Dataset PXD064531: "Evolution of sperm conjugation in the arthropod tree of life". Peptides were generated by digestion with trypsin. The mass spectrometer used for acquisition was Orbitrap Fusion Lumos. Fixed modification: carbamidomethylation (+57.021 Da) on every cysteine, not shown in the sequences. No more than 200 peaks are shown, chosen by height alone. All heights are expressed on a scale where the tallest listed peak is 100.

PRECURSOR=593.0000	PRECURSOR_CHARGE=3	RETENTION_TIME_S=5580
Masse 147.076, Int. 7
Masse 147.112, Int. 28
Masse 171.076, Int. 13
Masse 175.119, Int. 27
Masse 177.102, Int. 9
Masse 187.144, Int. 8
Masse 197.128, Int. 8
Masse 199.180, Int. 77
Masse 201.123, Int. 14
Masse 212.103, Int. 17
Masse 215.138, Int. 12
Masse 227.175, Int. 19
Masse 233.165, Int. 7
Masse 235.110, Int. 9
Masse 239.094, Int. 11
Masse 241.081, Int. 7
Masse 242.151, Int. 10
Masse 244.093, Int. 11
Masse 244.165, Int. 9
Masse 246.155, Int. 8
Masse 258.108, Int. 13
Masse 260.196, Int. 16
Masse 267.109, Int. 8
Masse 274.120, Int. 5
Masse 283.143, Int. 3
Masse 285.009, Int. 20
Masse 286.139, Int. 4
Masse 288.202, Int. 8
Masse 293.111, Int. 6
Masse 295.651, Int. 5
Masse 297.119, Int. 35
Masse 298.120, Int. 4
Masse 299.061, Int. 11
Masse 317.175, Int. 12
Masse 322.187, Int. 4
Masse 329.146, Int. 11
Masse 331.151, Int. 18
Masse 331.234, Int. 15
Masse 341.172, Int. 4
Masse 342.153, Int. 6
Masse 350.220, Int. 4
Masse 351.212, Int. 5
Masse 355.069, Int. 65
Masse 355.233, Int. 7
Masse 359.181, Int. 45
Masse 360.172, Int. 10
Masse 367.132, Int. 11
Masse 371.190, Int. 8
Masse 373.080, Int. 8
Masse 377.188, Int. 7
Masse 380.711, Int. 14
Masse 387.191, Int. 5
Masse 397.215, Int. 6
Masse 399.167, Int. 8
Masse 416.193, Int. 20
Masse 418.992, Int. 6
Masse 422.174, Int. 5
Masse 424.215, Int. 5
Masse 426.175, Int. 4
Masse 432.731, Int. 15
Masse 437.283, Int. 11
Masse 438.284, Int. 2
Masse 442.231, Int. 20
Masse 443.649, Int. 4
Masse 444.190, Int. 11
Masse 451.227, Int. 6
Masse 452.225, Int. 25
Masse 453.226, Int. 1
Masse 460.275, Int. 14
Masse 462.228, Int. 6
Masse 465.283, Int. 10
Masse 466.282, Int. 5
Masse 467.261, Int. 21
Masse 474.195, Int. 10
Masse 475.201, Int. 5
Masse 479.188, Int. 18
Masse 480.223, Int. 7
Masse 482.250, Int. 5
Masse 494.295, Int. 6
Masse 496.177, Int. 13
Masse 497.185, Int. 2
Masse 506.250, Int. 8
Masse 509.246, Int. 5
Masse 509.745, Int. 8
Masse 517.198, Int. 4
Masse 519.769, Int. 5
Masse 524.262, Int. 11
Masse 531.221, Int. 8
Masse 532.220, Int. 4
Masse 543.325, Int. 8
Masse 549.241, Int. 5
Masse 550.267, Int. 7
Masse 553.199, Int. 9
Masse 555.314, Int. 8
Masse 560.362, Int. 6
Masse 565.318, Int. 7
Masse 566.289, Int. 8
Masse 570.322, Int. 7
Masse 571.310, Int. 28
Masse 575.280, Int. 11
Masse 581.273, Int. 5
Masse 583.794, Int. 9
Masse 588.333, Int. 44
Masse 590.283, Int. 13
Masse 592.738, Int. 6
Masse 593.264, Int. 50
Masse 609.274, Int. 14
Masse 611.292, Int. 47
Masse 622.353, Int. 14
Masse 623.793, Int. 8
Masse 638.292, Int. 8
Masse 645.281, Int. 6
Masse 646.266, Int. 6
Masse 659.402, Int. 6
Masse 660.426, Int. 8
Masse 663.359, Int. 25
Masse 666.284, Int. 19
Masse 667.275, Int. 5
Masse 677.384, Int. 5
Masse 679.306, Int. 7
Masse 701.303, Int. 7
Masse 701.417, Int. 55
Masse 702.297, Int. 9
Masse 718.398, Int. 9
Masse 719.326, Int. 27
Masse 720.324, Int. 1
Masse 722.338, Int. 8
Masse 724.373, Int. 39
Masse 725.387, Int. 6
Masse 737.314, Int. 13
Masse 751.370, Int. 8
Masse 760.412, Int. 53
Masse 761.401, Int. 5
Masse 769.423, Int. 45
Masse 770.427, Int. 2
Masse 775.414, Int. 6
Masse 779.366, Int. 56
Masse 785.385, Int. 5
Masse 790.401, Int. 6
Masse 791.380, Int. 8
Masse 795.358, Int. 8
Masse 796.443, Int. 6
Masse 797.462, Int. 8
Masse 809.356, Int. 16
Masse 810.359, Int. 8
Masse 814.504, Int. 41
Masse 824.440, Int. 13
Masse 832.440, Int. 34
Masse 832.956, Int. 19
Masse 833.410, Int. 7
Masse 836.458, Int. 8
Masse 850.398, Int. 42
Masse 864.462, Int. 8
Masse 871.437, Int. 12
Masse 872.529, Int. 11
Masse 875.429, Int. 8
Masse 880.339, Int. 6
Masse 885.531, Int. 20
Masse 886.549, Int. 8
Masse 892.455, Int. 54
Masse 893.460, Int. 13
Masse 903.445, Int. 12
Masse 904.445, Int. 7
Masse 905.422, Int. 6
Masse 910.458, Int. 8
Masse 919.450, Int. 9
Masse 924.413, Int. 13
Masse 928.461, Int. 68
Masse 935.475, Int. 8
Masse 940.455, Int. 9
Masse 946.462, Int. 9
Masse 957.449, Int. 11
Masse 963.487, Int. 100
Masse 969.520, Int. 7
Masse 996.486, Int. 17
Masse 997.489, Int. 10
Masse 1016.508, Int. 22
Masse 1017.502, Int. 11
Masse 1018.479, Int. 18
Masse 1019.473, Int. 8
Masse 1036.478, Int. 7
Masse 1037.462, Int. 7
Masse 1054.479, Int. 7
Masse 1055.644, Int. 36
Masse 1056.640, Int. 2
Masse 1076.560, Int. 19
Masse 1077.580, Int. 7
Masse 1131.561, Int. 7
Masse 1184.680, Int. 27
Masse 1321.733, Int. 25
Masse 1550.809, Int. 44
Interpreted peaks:
147.11	y1 +K
260.20	y2 +I
331.23	y3 +A
460.28	y4 +E
588.33	y5 +Q
701.42	y6 +I
351.21	y6 2+
814.50	y7 +L
885.53	y8 +A
1055.64	y10 +GL
1184.68	y11 +E
1321.73	y12 +H
718.40	y13 2+ +N
1550.81	y14 +D
227.18	b2 +IL
722.34	b6
779.37	b7 +G
892.46	b8 +L
963.49	b9 +A
482.25	b9 2+
1076.56	b10 +L
570.32	y5-H2O
571.31	y5-NH3
875.43	b8-NH3
946.46	b9-NH3
199.18	a2
751.37	a7
242.15	internal GLA
329.15	internal QEA
355.23	internal LIQ
371.19	internal IQE
442.23	internal IQEA
496.18	internal DNHE
893.46	b8 isotope
1056.64	y10 isotope
Assignment: ILDNHEGLALIQEAIK
Probability correct: 0.99
Elemental formula: C79H133N21O25
Calculated monoisotopic mass: 1775.9781 Da
Matched intensity: 32%
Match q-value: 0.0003
Termini: one end was not made by the enzyme
Order taken from the database: none